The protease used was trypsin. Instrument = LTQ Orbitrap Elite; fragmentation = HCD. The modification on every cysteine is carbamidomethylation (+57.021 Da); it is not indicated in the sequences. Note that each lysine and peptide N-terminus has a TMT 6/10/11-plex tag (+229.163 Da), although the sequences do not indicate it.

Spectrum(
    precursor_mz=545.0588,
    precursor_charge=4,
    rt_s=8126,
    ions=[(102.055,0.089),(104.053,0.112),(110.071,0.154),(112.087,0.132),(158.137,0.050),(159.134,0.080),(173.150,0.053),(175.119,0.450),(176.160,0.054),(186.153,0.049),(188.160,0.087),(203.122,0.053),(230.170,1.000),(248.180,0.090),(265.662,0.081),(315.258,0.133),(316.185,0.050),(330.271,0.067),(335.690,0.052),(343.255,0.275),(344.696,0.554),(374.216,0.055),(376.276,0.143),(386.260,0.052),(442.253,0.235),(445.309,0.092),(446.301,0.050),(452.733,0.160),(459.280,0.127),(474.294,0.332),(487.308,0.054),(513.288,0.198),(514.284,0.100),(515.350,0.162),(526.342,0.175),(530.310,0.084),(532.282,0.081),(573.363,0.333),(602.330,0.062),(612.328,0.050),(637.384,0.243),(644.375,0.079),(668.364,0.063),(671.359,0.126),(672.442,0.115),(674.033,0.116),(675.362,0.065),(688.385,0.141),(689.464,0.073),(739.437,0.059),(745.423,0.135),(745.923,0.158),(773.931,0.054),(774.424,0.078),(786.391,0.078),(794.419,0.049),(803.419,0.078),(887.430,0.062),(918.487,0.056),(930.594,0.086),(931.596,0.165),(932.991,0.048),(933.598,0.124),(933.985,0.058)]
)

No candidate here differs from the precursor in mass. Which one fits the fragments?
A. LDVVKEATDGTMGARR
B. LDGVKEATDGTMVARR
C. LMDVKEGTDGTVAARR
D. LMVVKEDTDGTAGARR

D, that is, LMVVKEDTDGTAGARR. Count of matched b and y ions: 5 for A, 4 for B, 9 for C and 17 for D.

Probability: 99%
Annotated peaks:
imm. E 102.055
imm. M 104.053
imm. R-NH3 112.087
y1 175.119
intact tag 230.170
y5++ 265.662
a1 315.258
y6++ 316.185
y7-H2O++ 335.690
b1 343.255
y7++ 344.696
y4-NH3 442.253
a2 446.301
y9++ 452.733
y4 459.280
b2 474.294
internal KE 487.308
y5-NH3 513.288
b5++ 515.350
y5 530.310
b3 573.363
y15+++ 612.328
b7++ 637.384
y7-NH3 671.359
y7 688.385
b9++ 745.423
b9++ iso1 745.923
b10++ 773.931
y8-NH3 786.391
y13-NH3++ 794.419
y8 803.419
y9-NH3 887.430